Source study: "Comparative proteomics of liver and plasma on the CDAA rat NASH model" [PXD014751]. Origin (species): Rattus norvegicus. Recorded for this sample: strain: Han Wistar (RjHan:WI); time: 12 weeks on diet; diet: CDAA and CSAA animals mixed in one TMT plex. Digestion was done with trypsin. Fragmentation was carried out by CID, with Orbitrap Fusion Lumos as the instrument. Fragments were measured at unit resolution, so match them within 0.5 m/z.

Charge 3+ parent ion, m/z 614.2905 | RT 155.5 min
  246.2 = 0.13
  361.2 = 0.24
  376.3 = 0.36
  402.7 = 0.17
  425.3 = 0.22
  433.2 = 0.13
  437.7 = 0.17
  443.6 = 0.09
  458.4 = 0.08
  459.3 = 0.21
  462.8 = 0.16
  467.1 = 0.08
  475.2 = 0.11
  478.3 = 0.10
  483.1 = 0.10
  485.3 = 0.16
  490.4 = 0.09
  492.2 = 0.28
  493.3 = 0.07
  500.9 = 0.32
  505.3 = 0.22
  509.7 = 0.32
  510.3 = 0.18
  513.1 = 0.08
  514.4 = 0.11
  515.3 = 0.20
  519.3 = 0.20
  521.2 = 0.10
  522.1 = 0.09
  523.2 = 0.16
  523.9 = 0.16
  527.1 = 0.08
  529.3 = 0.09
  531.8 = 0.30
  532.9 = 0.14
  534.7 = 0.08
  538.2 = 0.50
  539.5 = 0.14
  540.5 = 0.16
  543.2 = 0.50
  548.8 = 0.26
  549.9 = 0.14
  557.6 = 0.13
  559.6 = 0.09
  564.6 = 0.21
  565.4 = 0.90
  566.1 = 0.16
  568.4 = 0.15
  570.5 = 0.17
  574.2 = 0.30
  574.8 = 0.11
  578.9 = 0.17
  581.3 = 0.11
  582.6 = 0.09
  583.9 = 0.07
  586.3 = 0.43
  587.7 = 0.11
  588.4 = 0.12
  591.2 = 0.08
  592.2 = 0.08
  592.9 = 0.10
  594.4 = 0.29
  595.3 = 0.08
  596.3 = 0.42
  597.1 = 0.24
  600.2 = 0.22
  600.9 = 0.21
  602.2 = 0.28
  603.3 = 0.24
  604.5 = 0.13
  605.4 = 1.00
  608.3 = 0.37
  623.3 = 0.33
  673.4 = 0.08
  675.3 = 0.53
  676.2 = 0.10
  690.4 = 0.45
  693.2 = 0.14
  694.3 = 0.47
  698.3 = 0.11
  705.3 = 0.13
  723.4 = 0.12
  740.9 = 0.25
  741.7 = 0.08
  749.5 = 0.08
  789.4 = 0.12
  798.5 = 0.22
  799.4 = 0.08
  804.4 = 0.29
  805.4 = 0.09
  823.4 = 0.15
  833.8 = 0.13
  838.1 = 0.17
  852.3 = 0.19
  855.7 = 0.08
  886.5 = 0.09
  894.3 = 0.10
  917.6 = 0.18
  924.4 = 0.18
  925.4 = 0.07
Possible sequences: {"[TMT6plex]-SSEDGVLTEAMMDAR": 0.99}
Calculated mass: 1839.8546 Da
Mass error: -2.7 ppm
Share of listed intensity explained: 38%
Cleavages seen: 10 of 14
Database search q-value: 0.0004
Species: Rattus norvegicus
Precursor neutral mass: 1839.850 Da
Peptide ends: one end was not made by the enzyme
Residues the ladder does not order: S1-G5
Marked peaks: 246.2 y2; 361.2 y3; 376.3 a2; 459.3 b7(2+); 462.8 y8(2+); 475.2 y4-NH3; 492.2 y4; 493.3 y4 M+1; 500.9 b8-H2O(2+); 505.3 a3; 509.7 b8(2+); 515.3 b3-H2O; 519.3 y9(2+); 565.4 b9-H2O(2+); 574.2 b9(2+); 608.3 precursor-H2O(3+); 623.3 y5; 675.3 b11(2+); 694.3 y6; 705.3 b5; 740.9 b12(2+); 798.5 b13(2+); 804.4 b6; 805.4 b6 M+1; 823.4 y7; 833.8 b14(2+); 917.6 b7; 924.4 y8; 925.4 y8 M+1